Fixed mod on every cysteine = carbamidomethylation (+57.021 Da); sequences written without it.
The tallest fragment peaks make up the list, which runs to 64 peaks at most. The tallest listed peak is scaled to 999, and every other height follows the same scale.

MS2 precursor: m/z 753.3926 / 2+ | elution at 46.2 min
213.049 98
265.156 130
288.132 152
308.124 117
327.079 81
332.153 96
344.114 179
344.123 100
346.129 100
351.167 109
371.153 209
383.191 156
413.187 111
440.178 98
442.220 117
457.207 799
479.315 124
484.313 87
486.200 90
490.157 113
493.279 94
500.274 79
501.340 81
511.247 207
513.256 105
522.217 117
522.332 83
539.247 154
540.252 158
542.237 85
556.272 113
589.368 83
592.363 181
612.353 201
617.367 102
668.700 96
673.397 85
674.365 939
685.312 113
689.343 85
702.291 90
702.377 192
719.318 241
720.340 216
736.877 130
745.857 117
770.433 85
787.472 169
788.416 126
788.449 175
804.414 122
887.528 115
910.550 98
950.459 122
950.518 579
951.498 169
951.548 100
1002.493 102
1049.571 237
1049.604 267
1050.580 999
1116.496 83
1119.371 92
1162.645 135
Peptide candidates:
#1 NDNIVYIGDLIQ(+0.98)K	50%
Neutral mass: 1504.771 Da
Fragment annotation: 213.049 -> b(2)-NH3, 344.123 -> b(3), 440.178 -> b(4)-NH3, 457.207 -> b(4), 484.313 -> y(4)-H2O, 539.247 -> b(5)-NH3, 556.272 -> b(5), 674.365 -> y(6), 770.433 -> y(7)-NH3, 950.518 -> y(8), 1049.604 -> y(9)

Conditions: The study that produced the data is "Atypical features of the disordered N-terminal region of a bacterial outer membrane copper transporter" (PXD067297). Taxonomy: Caulobacter vibrioides NA1000. Sample conditions: strain: NA1000; medium: PYE. Enzyme used for proteolysis: trypsin. For these measurements the instrument was timsTOF Pro.